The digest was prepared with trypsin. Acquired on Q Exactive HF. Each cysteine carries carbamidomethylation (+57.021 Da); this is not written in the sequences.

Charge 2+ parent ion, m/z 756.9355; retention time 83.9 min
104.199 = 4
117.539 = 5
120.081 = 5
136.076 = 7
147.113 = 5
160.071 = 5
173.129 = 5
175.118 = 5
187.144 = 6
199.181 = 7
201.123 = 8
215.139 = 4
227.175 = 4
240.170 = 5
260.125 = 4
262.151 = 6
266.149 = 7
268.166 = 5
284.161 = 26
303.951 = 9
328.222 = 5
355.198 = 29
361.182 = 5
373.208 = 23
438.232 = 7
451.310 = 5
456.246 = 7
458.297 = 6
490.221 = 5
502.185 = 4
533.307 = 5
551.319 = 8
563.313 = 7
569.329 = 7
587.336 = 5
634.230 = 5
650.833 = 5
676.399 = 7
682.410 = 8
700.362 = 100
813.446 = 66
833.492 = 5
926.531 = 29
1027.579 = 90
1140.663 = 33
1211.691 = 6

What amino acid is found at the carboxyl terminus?
Arginine, i.e. R.

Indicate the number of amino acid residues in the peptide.
It has 14 residues.

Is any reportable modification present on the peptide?
No, none to report.

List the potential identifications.
LSTAITLLPLEEGR - 99%

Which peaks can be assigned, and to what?
173.13: a2
175.12: y1
187.14: int. IT-CO
199.18: int. LL-CO
201.12: b2
215.14: int. IT
227.18: int. LL
260.13: int. STA
284.16: b3-H2O
328.22: int. ITL
355.20: b4-H2O
361.18: y3
373.21: b4
490.22: y4
569.33: b6-H2O
587.34: b6
682.41: b7-H2O
700.36: y6
813.45: y7
926.53: y8
1027.58: y9
1140.66: y10
1211.69: y11

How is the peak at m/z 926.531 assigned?
You are looking at y8 at m/z 926.531, which corresponds to the last 8 residues (LLPLEEGR), charge 1+.